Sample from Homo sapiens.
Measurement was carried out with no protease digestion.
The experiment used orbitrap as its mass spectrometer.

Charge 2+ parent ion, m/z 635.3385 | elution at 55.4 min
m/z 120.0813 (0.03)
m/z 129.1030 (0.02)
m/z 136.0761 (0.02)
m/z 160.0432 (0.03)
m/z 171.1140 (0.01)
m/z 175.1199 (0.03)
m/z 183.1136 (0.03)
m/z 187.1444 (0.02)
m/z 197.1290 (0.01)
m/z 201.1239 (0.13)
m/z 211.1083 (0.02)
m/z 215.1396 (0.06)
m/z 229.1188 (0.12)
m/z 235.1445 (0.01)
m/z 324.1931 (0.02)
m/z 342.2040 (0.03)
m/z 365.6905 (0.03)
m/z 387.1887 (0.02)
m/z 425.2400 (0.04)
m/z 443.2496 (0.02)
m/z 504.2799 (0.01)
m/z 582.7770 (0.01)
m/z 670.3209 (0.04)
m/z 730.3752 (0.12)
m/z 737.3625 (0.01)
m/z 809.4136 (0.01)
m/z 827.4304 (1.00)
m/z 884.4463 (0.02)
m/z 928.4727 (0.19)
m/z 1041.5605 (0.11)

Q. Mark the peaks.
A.
y1+ +R	175.1199
y4+ +EIS	504.2799
y6+ +PE	730.3752
y6++	365.6905
y7+ +P	827.4304
y8+ +T	928.4727
y9+ +I	1041.5605
b2+ +EV	229.1188
b3+ +I	342.2040
b4+ +T	443.2496
y7-H2O+	809.4136
b2-H2O+	211.1083
b3-H2O+	324.1931
b4-H2O+	425.2400
a2+	201.1239
IT-CO internal	187.1444
IT-H2O internal	197.1290
IT internal	215.1396

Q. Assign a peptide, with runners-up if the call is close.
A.
- EVITPPEEISR (confident)